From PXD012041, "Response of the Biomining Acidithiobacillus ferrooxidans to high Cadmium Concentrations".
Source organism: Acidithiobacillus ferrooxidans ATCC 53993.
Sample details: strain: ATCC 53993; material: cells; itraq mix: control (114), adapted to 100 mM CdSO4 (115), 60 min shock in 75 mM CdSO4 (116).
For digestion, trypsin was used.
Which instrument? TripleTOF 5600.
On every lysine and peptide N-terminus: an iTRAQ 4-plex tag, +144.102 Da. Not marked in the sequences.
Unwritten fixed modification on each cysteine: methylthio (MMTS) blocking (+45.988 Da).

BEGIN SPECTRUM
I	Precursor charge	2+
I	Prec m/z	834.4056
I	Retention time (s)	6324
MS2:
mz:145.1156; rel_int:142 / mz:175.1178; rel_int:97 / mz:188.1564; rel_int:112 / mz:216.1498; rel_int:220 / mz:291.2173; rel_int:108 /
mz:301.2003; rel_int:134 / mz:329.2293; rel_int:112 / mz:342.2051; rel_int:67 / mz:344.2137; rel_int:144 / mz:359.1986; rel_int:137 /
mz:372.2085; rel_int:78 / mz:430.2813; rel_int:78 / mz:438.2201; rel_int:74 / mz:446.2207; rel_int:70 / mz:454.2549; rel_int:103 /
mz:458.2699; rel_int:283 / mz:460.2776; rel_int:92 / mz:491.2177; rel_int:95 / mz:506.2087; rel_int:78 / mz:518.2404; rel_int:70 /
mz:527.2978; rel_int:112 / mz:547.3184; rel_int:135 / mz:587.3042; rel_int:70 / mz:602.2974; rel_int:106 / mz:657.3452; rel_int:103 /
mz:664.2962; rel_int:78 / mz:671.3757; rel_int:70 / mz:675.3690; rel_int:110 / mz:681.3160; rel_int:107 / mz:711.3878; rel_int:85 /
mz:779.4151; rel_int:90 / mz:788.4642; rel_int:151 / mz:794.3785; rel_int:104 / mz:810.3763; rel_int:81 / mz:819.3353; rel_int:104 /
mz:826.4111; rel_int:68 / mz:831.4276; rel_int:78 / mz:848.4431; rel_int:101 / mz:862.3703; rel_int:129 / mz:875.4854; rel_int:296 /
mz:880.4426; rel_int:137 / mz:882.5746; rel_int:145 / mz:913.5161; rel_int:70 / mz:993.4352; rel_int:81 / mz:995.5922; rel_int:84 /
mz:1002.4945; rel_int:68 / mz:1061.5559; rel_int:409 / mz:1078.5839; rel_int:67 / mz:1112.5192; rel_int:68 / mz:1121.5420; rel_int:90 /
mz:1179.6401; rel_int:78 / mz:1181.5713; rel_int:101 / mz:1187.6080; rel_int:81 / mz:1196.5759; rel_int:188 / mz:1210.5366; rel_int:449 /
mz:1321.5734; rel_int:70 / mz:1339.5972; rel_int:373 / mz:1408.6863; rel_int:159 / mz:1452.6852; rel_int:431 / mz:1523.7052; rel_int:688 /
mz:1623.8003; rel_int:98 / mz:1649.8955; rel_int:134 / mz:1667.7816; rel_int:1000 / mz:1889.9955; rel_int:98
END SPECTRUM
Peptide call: ALECGESIQSLTAR
Match confidence: 0.99
Chemical formula: C65[13C]3H118N19[15N]O24S2
Calculated monoisotopic mass: 1666.8140 Da
Mass error: -10.4 ppm
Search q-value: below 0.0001
From protein: Cysteine--tRNA ligase (cysS, A0A2W1JZP0)
Residues: 83-96
Precursor neutral mass: 1666.797 Da
Fragment assignments:
175.12	y1
216.15	b1
329.23	b2
430.28	a3
458.27	b3
547.32	y5
664.30	b5
675.37	y6
788.46	y7
862.37	b7-18
875.49	y8
993.44	b8
1061.56	y10
1210.54	y11
1321.57	y12-18
1339.60	y12
1452.69	y13